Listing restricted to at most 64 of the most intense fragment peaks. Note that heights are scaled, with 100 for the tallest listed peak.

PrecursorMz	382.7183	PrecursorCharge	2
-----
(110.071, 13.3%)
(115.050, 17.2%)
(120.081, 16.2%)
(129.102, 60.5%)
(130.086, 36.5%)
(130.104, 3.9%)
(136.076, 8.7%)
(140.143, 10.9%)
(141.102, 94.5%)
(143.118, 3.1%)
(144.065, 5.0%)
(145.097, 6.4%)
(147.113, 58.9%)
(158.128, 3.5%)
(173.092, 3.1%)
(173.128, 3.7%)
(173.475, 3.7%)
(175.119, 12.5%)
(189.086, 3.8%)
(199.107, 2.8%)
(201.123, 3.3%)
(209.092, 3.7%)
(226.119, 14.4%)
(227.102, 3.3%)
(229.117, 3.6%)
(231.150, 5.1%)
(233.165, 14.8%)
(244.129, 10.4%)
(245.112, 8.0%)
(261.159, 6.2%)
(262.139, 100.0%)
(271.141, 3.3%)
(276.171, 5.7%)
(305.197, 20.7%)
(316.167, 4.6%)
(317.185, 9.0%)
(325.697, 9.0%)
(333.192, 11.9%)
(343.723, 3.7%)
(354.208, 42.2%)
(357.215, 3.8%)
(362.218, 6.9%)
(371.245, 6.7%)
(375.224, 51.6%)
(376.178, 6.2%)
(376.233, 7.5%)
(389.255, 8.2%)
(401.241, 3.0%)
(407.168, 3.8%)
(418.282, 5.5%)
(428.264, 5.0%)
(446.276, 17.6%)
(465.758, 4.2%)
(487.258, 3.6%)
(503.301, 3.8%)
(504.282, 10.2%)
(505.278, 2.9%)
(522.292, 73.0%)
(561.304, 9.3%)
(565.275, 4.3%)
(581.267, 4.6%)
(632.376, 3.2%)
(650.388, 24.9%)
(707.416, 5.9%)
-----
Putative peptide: GGKFLDK
Confidence in the match: 0.70
Next best: none found
Precursor neutral mass: 763.422 Da
What each peak is: 262.139 -> y(2), 522.292 -> y(4), 129.102 -> y(1)-18, 147.113 -> y(1), 375.224 -> y(3), 354.208 -> y(6)^2+, 130.086 -> y(1)-17, 650.388 -> y(5), 446.276 -> int. GKFL, 115.050 -> b(2), 120.081 -> Imm-F, 233.165 -> int. FL-28, 226.119 -> b(3)-17, 333.192 -> int. GKF, 244.129 -> y(2)-18, 504.282 -> y(4)-18, 325.697 -> y(5)^2+, 317.185 -> y(5)-17^2+, 389.255 -> int. KFL, 245.112 -> y(2)-17, 261.159 -> int. FL, 276.171 -> int. KF, 130.104 -> y(1)-18 iso1, 503.301 -> b(5), 357.215 -> y(3)-18, 229.117 -> int. LD, 201.123 -> int. LD-28, 632.376 -> y(5)-18

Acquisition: Biological source: Mus musculus. The proteins were cleaved with trypsin. The peptide ions were fragmented by HCD; the mass spectrometer was Orbitrap Fusion.